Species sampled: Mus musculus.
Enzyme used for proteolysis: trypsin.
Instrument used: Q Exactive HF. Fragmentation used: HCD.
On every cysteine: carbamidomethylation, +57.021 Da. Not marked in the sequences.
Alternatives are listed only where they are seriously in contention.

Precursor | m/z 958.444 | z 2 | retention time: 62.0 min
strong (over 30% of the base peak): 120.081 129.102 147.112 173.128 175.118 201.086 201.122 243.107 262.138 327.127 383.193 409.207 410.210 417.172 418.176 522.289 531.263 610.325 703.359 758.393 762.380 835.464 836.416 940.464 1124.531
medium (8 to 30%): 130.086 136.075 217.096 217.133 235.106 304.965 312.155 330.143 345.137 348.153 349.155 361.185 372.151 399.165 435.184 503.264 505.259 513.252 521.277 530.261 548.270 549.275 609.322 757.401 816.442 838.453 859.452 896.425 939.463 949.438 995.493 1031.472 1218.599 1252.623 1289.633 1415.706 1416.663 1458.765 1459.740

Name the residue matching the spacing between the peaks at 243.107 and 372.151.
The gap comes to 129.044. The residue that fits is glutamate (E), residue mass 129.043.

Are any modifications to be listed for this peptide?
The answer is no.

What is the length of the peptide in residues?
A total of 15 residues.

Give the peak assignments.
120.081: imm(F)
136.075: imm(Y)
175.118: y1
243.107: b2
372.151: b3
896.425: y7
949.438: precursor-18^2
995.493: y8
1124.531: y9
1252.623: y10
1415.706: y11

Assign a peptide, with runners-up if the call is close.
NQEEYKEVNFMSELR - 99%

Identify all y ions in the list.
y1, y7, y8, y9, y10 and y11.